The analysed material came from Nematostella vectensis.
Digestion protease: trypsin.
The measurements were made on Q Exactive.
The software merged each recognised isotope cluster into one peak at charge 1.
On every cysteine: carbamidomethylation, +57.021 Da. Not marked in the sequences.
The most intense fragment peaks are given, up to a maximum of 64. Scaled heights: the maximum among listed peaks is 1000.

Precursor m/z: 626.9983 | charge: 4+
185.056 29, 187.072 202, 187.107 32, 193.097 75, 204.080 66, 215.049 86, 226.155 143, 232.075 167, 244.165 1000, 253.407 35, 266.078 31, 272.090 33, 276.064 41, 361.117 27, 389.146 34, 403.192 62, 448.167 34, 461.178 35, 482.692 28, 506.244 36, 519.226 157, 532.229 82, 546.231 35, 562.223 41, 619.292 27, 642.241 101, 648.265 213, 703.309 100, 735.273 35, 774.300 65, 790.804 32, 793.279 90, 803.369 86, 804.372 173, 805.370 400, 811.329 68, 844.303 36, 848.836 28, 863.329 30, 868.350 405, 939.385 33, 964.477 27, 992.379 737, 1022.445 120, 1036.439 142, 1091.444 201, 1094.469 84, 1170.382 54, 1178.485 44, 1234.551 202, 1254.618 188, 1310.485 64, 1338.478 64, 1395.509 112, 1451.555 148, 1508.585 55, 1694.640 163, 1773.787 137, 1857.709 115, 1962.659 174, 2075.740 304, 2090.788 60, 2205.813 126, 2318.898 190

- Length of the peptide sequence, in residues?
  21 amino acid residues.

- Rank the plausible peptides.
  DAIDCHDGKHCCPAGYECDPK
Posterior probability: 99%

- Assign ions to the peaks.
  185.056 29 unknown, 187.072 202 b2, 187.107 32 unknown, 193.097 75 unknown, 204.080 66 unknown, 215.049 86 unknown, 226.155 143 y2-H2O, 232.075 167 unknown, 244.165 1000 y2, 253.407 35 unknown, 266.078 31 unknown, 272.090 33 unknown, 276.064 41 unknown, 361.117 27 unknown, 389.146 34 int(IDC), 403.192 62 unknown, 448.167 34 unknown, 461.178 35 unknown, 482.692 28 unknown, 506.244 36 unknown, 519.226 157 y4, 532.229 82 unknown, 546.231 35 unknown, 562.223 41 unknown, 619.292 27 unknown, 642.241 101 unknown, 648.265 213 y5, 703.309 100 unknown, 735.273 35 b12 2+, 774.300 65 unknown, 790.804 32 unknown, 793.279 90 unknown, 803.369 86 unknown, 804.372 173 unknown, 805.370 400 unknown, 811.329 68 y6, 844.303 36 unknown, 848.836 28 unknown, 863.329 30 unknown, 868.350 405 y7, 939.385 33 y8, 964.477 27 unknown, 992.379 737 unknown, 1022.445 120 unknown, 1036.439 142 y9, 1091.444 201 unknown, 1094.469 84 unknown, 1170.382 54 unknown, 1178.485 44 unknown, 1234.551 202 unknown, 1254.618 188 unknown, 1310.485 64 unknown, 1338.478 64 y11-H2O, 1395.509 112 unknown, 1451.555 148 unknown, 1508.585 55 unknown, 1694.640 163 b15, 1773.787 137 unknown, 1857.709 115 b16, 1962.659 174 unknown, 2075.740 304 unknown, 2090.788 60 y17, 2205.813 126 y18, 2318.898 190 y19

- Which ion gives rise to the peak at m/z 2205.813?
  m/z 2205.813, ion y18, the last 18 residues (DCHDGKHCCPAGYECDPK), charge 1+.

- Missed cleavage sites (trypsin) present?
  missed=1; after K9.

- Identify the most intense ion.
  You are looking at y2 at m/z 244.165, which corresponds to the last 2 residues (PK), charge 1+.

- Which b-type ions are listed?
  b2, b12, b15 and b16.